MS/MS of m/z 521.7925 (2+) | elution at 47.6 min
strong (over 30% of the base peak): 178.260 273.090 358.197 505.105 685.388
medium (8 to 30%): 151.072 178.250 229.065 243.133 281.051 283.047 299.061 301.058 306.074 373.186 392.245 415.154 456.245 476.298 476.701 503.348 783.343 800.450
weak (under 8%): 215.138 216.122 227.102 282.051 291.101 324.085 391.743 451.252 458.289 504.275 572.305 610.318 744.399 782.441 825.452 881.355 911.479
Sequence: LESNKIPEL - near certain
Modifications: none; Chemical formula: C46H79N11O16; Error: -0.2 ppm; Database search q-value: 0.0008; From protein: Prosaposin (PSAP, P07602); Protein positions: 154-162; Protein's organism: Homo sapiens; Neutral mass: 1041.570 Da
Assigned peaks:
- 358.197: y3
- 800.450: y7
- 243.133: b2
- 572.305: b5
- 685.388: b6
- 782.441: b7
- 911.479: b8
- 456.245: b8^2
- 215.138: a2

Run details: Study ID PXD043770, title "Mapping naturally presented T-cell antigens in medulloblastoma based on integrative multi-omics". The material is from Homo sapiens. Immunopeptidomics atlas of medulloblastoma: HLA class I and class II peptides were immunoprecipitated from tumors of patients and sequenced by LC-MS/MS to find tumor-associated antigens, compared against a benign immunopeptidome database and integrated with transcriptomic and epigenetic data. Each tumor gives HLA class I and, for some, class II eluates, often with repeated injections. Sample details: material: brain tumor tissue; clinical group: medulloblastoma; extract: HLA class I immunoprecipitation (W6/32). Protease: none. The mass spectrometer used was Orbitrap Fusion Lumos, with CID as the fragmentation method.